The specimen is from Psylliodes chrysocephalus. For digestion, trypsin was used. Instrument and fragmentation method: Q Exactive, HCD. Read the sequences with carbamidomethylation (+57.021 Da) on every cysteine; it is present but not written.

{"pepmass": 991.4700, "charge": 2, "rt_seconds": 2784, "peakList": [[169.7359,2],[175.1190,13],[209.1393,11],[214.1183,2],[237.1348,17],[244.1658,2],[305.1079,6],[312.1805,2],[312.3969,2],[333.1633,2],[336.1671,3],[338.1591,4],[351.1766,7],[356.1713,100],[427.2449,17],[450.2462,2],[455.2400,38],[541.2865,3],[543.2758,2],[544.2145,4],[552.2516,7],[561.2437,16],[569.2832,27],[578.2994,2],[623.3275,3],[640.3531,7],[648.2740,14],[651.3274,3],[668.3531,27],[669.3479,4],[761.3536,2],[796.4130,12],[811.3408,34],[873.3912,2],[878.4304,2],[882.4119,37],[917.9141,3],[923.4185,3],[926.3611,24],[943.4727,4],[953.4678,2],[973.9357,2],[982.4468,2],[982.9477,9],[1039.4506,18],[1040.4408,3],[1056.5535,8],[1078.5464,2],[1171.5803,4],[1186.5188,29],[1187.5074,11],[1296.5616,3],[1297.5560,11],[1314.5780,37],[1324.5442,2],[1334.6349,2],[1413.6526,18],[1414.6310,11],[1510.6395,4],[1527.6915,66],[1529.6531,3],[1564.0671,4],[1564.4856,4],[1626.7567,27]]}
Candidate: FAHVNVQFIDYSPCER [very high, 99%]
Modifications: only the fixed ones | Chemical formula: C89H128N24O26S | Calculated mass: 1980.9152 Da | Intensity explained: 88% | Cleavages seen: 12 of 15 | Protein match: Eukaryotic translation initiation factor 3 subunit B (PSYICH_LOCUS8785, A0A9P0CS34) | Residues: 251-266
Ion assignments:
* 175.1190 = y1
* 209.1393 = int. HV-CO
* 214.1183 = int. VN
* 237.1348 = int. HV
* 338.1591 = b3-H2O
* 351.1766 = int. HVN
* 356.1713 = b3
* 427.2449 = a4
* 450.2462 = int. HVNV
* 455.2400 = b4
* 541.2865 = a5
* 544.2145 = y4-NH3
* 552.2516 = b5-NH3
* 561.2437 = y4
* 569.2832 = b5
* 640.3531 = a6
* 648.2740 = y5
* 651.3274 = b6-NH3
* 668.3531 = b6
* 796.4130 = b7
* 811.3408 = y6
* 882.4119 = y14++
* 926.3611 = y7
* 943.4727 = b8
* 982.9477 = prec-NH3++
* 1039.4506 = y8
* 1056.5535 = b9
* 1171.5803 = b10
* 1186.5188 = y9
* 1296.5616 = y10-H2O
* 1297.5560 = y10-NH3
* 1314.5780 = y10
* 1413.6526 = y11
* 1527.6915 = y12
* 1626.7567 = y13